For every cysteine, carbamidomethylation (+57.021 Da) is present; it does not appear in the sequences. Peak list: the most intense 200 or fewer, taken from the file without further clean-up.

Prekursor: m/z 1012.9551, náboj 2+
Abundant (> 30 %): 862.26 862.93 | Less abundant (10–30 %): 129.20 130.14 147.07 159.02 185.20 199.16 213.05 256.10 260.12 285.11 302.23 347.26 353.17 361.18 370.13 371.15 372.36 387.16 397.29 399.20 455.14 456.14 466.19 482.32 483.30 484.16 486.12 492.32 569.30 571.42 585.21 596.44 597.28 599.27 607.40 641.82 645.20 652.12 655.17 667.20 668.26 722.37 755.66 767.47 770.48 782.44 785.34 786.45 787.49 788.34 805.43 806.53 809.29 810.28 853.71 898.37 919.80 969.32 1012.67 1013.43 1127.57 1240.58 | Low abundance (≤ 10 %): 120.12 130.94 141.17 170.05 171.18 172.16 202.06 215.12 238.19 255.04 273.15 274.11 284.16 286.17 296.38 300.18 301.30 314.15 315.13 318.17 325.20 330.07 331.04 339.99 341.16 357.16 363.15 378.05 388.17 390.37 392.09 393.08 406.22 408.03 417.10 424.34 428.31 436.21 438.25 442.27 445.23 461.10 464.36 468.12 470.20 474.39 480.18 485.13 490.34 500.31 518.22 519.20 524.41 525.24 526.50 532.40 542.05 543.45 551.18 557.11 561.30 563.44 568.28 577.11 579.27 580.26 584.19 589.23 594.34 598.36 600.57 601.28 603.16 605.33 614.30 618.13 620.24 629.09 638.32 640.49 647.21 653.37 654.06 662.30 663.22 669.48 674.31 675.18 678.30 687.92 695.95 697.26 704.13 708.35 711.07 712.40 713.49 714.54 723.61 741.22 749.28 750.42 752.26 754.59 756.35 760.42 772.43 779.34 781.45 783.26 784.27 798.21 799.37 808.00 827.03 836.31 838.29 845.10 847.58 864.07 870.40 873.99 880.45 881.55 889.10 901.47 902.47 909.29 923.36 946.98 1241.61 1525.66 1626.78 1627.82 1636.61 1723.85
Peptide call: WDPTGN[Deamidated]LLASCSDDMTLK
Confidence in the match: high, 95%
Modifications: deamidation on N6
Theoretical neutral mass: 2023.8867 Da
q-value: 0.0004
From protein: F-box-like/WD repeat-containing protein TBL1XR1 (Tbl1xr1, Q8BHJ5)
Protein positions: 357-374
Neutral mass: 2023.896 Da
Assigned peaks: 147.07 y1; 260.12 y2; 284.16 b2-H2O; 302.23 b2; 361.18 y3; 371.15 a3; 399.20 b3; 492.32 y4; 500.31 b4; 607.40 y5; 655.17 b6-NH3; 722.37 y6; 785.34 b7; 809.29 y7; 810.28 y7 isotope; 862.26 y16 2+; 870.40 a8; 880.45 b8-H2O; 898.37 b8; 969.32 y8; 1127.57 y10; 1240.58 y11; 1241.61 y11 isotope; 1525.66 y14; 1626.78 y15; 1627.82 y15 isotope; 1636.61 a15; 1723.85 y16

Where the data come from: Organism of origin: Mus musculus. Proteins were subjected to digestion with trypsin. Method used for fragmentation: HCD. Fragment m/z values are accurate only to about 0.5.